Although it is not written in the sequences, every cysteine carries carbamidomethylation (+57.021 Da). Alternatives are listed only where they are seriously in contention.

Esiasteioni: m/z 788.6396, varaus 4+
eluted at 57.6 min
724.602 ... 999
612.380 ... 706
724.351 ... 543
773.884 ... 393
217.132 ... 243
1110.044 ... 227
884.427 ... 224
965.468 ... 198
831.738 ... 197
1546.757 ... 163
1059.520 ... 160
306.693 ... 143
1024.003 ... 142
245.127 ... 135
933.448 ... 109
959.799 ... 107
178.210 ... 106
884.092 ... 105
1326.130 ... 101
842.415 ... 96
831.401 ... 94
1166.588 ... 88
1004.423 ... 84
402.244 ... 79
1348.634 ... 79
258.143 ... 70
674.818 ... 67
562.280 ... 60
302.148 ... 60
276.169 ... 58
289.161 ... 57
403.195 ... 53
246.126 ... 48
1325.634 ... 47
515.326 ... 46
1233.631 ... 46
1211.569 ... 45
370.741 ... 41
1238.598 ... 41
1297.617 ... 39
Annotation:
289.161: y3 +GGR
402.244: y4 +L
515.326: y5 +I
612.380: y6 +P
306.693: y6^2
370.741: y7^2 +K
1546.757: y14
773.884: y14^2
842.415: y15^2 +H
1024.003: y18^2 +SYL
1059.520: y19^2 +A
1110.044: y20^2 +T
1166.588: y21^2 +L
831.401: y22^3 +C
1325.634: y24^2 +GT
884.092: y24^3
965.468: y26^3 +PF
724.351: y26^4
258.143: b3 +SGL
933.448: b9
217.132: internal PF-28
245.127: internal PF
276.169: internal FK
302.148: internal PFG
403.195: internal PFGT
724.602: y26^4 13C
831.738: y22^3 13C
884.427: y24^3 13C
1326.130: y24^2 13C
Proposed sequence: SGLPFGTCLTASYLHPCGTDEFKPILGGR, 99%
Elemental formula: C140H215N37O42S2
Monoisotopic mass: 3150.5267 Da
Bond coverage: 14 of 28
From protein: Galactofuranosyltransferase GlfT1 (glfT1, A0R5Z2)
Organism: Mycolicibacterium smegmatis
Neutral mass: 3150.529 Da
Residues whose order the peaks leave open: S1-L3, P4-F5, G6-T7, S12-L14, P16-F22, G27-R29

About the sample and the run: Derived from Mycolicibacterium smegmatis. Recorded for this sample: material: cells; genotype: CarD-FLAG; treatment: anhydrotetracycline induction; dose: 1 ng/mL anhydrotetracycline; time: stationary phase (24 h); medium: Middlebrook 7H9 with 0.2% glycerol and 0.05% Tween 80; extract: anti-FLAG immunoprecipitation eluate. Enzymatic digestion was performed using trypsin. The spectra come from Orbitrap Fusion Lumos, and fragmentation was by HCD.